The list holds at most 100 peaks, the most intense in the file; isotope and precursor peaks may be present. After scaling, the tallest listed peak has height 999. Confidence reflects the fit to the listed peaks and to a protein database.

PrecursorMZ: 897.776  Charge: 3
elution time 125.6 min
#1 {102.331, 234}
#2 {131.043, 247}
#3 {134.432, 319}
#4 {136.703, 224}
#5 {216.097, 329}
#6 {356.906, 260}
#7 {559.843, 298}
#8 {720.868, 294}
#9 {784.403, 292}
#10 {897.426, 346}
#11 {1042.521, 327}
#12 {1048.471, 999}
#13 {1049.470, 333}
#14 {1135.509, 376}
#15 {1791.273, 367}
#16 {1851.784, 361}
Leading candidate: TNLVGHTGYVNTVTVSPDGSLC[Carbamidomethyl]ASGGK
Confidence in the match: 60%
Close rivals: none found
Measured neutral mass: 2690.306 Da
Assignments:
  1048.471 y11
  1135.509 y12
  216.097 b2
  1042.521 b10
  720.868 b14-NH3++
  1049.470 y11 M+1

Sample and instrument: The sample was prepared from Physcomitrium patens. Proteins were proteolysed with trypsin. Note that the data were acquired on Q Exactive with HCD fragmentation.